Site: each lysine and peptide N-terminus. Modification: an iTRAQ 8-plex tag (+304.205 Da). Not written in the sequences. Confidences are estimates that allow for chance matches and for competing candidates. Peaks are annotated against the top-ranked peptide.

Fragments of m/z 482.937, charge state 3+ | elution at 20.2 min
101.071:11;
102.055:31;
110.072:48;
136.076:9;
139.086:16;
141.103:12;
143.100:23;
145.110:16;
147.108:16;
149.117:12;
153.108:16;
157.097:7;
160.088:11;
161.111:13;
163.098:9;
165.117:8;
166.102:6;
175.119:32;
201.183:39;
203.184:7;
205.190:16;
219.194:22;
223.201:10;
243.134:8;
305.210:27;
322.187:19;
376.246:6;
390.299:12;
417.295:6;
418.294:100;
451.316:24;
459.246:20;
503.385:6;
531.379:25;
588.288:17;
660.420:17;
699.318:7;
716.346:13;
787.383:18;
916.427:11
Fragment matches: 418.294 -> b1, 110.072 -> immonium H, 175.119 -> y1, 102.055 -> immonium E, 305.210 -> whole tag, 531.379 -> b2, 459.246 -> y3, 322.187 -> y2, 787.383 -> y6, 660.420 -> b3, 588.288 -> y4, 716.346 -> y5, 390.299 -> a1, 101.071 -> immonium Q, 916.427 -> y7, 243.134 -> int LE, 699.318 -> y5-17, 503.385 -> a2
Putative IDs:
* LLEAQEHFR (prob. 99%)
Modifications: only the fixed ones | Elemental formula: C58[13C]7H103N18[15N]O18 | Matched intensity: 58% | From protein: Spectrin alpha chain, non-erythrocytic 1 (A0A3Q1EVZ1) | Location: 1961-1969 | Measured neutral mass: 1445.789 Da

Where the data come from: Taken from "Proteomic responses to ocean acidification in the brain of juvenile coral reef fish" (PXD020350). Taxon: Acanthochromis polyacanthus. Digestion protease: trypsin. Instrument for these spectra: Q Exactive HF.